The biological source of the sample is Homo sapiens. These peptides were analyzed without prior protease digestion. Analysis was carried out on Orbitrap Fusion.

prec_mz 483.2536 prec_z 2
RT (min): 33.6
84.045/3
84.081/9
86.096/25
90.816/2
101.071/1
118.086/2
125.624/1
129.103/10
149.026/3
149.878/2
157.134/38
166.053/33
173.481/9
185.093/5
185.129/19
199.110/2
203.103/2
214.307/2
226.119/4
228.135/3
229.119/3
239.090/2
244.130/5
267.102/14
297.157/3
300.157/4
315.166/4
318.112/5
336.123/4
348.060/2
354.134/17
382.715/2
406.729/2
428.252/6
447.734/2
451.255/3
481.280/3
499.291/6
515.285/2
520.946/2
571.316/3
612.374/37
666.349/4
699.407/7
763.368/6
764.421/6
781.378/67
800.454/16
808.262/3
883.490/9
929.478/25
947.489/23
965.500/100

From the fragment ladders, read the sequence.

Neutral mass 964.493 Da (precursor m/z 483.2536, 2+).

y ladder from the C-terminus, baseline water + proton = 19.018:
y1 166.053: +147.035 = M(+15.99)
y2 267.102: +101.049 = T
y3 354.134: +87.032 = S
y ion 666.349: +312.215 = a gap consistent with R + R
y ion 781.378: +115.029 = D
Remaining mass between the last y ion and MH+: 184.12 = a mass that would fit A + L/I

b ions in order from the N-terminus, measured from a proton (1.007):
b2 185.129: +184.122 = a mass that would fit A + L/I
b3 300.157: +115.028 = D
b4 428.252: +128.095 = K
b5 499.291: +71.039 = A
b6 612.374: +113.083 = L/I
b7 699.407: +87.033 = S
b8 800.454: +101.047 = T
Delta (MH+ - H2O - last b): 147.04 = M(+15.99)

Sequence with mass gaps: [gap 184.122]DKALSTM(ox). Leu and Ile weigh the same, so both are written L.

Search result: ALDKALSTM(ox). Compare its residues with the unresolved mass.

184.122 Da is AL, whose residues add up to 184.121.
Whole peptide: calculated 964.490 Da, measured 964.493.

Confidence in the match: 0.99
Labelled peaks: 84.081 [Imm-K-NH3], 86.096 [Imm-L/I], 157.134 [a2], 166.053 [y1], 185.129 [b2], 203.103 [y2-CH4SO], 229.119 [LD internal], 244.130 [DK internal], 267.102 [y2], 300.157 [b3], 315.166 [DKA internal], 336.123 [y3-H2O], 354.134 [y3], 428.252 [b4], 447.734 [y8++], 451.255 [precursor-CH4SO++], 481.280 [b5-H2O], 499.291 [b5], 612.374 [b6], 666.349 [y6], 699.407 [b7], 763.368 [y7-H2O], 781.378 [y7], 800.454 [b8], 965.500 [precursor]